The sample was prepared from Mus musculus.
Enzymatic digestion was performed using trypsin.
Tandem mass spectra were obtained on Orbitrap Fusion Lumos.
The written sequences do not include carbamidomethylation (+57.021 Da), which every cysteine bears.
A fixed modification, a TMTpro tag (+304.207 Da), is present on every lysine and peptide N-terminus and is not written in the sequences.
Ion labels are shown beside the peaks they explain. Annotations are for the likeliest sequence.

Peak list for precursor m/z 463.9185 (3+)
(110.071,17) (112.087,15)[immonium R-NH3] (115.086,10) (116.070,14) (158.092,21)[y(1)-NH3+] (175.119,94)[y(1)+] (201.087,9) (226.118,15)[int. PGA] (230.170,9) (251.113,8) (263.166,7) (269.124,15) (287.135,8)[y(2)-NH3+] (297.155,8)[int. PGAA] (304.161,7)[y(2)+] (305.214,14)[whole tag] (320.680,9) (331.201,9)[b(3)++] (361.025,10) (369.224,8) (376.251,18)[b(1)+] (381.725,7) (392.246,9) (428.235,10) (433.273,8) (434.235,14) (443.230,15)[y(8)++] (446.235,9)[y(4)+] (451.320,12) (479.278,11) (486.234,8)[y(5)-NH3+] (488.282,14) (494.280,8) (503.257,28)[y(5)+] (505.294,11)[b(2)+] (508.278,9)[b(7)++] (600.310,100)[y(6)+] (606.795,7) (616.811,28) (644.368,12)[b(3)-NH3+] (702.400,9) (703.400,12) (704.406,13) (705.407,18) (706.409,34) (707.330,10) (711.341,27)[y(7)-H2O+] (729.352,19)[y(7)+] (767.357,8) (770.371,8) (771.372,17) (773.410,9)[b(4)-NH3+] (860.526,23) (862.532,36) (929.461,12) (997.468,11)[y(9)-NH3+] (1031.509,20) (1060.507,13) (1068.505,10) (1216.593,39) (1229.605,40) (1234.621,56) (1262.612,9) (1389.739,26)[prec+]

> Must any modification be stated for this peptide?
No modification to report.

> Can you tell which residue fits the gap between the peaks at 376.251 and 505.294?
A gap of 129.043 fits glutamate (E), residue mass 129.043.

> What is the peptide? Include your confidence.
{"AEREPGAAER": "99%"}

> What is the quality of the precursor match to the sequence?
+0.3 ppm, based on a calculated m/z of 463.9184.

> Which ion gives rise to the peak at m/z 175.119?
m/z 175.119 represents y(1)+, namely the last residue (R), charge 1+.